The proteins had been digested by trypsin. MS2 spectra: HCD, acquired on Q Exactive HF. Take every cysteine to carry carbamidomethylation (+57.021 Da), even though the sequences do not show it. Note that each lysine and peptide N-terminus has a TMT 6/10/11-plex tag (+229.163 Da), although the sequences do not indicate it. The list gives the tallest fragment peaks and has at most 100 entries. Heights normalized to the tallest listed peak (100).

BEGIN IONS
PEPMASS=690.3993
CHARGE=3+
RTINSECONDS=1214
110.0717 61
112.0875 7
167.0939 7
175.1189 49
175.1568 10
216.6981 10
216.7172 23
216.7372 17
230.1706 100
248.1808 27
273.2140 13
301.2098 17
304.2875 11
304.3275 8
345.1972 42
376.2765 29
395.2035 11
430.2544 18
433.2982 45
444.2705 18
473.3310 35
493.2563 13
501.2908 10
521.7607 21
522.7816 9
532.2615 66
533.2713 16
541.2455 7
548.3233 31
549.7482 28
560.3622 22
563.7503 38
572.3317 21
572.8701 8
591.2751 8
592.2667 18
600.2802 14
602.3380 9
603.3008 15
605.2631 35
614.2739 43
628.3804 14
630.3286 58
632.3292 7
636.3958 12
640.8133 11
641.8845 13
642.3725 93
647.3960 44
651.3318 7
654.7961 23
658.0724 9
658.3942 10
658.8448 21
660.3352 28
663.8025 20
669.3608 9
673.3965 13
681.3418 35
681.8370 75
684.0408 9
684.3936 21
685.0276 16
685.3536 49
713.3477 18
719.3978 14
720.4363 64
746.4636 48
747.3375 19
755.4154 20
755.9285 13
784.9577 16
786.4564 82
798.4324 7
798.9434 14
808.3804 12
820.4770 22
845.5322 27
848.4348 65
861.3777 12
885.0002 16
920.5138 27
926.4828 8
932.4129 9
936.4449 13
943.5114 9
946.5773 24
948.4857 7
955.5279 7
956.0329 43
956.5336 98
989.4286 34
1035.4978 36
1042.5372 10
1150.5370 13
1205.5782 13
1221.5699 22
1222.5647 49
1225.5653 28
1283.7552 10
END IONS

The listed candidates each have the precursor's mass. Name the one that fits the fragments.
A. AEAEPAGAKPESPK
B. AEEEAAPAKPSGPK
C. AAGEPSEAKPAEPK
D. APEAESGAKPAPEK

AEAEPAGAKPESPK (A).

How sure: near certain
Peak labels:
m/z 230.1706: whole tag
m/z 273.2140: a1
m/z 301.2098: b1
m/z 376.2765: y1
m/z 430.2544: b2
m/z 473.3310: y2
m/z 501.2908: b3
m/z 560.3622: y3
m/z 602.3380: a4
m/z 630.3286: b4
m/z 636.3958: y8²⁺
m/z 642.3725: b9²⁺
m/z 684.3936: precursor-H2O³⁺
m/z 720.4363: y10²⁺
m/z 755.4154: b11²⁺
m/z 784.9577: y11²⁺
m/z 786.4564: y5
m/z 798.4324: b6
m/z 798.9434: b12²⁺
m/z 820.4770: y12²⁺
m/z 885.0002: y13²⁺
m/z 926.4828: b8
m/z 1283.7552: b9